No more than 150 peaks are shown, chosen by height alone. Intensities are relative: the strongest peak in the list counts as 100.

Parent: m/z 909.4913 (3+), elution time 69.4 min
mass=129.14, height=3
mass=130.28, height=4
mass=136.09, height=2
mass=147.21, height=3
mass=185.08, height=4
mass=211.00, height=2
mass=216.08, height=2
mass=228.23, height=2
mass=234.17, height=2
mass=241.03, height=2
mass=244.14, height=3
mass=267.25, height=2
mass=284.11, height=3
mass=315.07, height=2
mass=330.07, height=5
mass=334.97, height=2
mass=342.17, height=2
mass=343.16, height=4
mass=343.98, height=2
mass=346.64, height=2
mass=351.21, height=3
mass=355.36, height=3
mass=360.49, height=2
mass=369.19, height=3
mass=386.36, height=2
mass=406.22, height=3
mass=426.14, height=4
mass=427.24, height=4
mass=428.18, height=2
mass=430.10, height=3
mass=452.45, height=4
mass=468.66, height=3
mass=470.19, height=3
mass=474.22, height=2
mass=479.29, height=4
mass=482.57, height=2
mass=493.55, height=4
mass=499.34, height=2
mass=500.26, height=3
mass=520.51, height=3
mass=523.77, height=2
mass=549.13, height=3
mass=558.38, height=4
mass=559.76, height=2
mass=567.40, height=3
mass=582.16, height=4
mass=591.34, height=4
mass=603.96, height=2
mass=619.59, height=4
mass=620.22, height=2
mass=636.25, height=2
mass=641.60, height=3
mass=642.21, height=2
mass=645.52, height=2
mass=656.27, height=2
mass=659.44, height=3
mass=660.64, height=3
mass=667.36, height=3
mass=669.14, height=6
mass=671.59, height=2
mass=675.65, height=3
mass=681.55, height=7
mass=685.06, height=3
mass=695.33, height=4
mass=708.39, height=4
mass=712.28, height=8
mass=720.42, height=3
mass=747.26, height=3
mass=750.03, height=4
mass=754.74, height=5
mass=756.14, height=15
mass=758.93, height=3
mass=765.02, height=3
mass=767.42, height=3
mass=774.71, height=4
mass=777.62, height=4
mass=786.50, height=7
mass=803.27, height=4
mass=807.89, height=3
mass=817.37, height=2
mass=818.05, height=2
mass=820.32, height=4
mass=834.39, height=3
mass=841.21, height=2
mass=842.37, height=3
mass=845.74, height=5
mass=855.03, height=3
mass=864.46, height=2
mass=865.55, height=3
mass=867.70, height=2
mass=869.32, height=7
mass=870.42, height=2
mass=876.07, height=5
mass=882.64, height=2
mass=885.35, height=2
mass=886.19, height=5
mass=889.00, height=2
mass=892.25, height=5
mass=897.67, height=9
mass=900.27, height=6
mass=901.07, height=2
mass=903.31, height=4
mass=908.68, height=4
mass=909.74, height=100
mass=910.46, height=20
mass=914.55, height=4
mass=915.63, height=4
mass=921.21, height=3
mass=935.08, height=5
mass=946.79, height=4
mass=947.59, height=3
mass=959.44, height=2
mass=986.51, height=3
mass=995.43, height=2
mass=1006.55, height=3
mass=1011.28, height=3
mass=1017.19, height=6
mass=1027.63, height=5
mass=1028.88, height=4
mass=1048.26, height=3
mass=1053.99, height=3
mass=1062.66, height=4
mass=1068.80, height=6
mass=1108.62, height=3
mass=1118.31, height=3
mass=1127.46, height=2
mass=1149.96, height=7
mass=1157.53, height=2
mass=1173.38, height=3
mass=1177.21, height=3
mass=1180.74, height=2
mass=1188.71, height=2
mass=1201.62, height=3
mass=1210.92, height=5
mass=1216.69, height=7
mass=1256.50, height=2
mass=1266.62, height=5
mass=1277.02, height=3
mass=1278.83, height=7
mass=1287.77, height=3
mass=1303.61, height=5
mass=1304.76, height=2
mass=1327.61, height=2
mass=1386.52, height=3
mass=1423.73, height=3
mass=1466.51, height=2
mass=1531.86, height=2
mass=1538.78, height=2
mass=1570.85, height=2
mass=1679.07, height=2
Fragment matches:
ion	m/z
y1	147.21
y7	671.59
y8	786.50
y9	914.55
y10	1027.63
y14	1423.73
y14^2+	712.28
y15^2+	756.14
y17^2+	841.21
y18^2+	897.67
y20^2+	1011.28
y21^2+	1068.80
y22^2+	1118.31
y24^2+	1256.50
y26^3+	886.19
b2	129.14
b3	216.08
b6	591.34
b8	834.39
b10^2+	523.77
b12	1216.69
b13	1303.61
b16	1570.85
b23^2+	1177.21
y2-18	228.23
b5-18	474.22
b8-17	817.37
b13 13C	1304.76
Suggested sequence: AGSFEVDKVIAVSPGLEIKDAPEGAVK
Conf.: 99%
Modified residues: none | Share of listed intensity explained: 19% | Neutral mass: 2725.452 Da | Order not shown by the fragments: F4-E5, A11-V12, P14-L16, A21-E23, G24-V26

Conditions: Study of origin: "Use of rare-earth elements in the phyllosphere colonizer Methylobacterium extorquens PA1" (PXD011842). The sample was taken from Methylorubrum extorquens PA1. Conditions of this sample: strain: PA1; material: bacterial cells; setting: in planta (Arabidopsis thaliana phyllosphere). Proteolytic enzyme: trypsin. These are HCD spectra acquired on Orbitrap Fusion. Fragment m/z values are accurate only to about 0.5.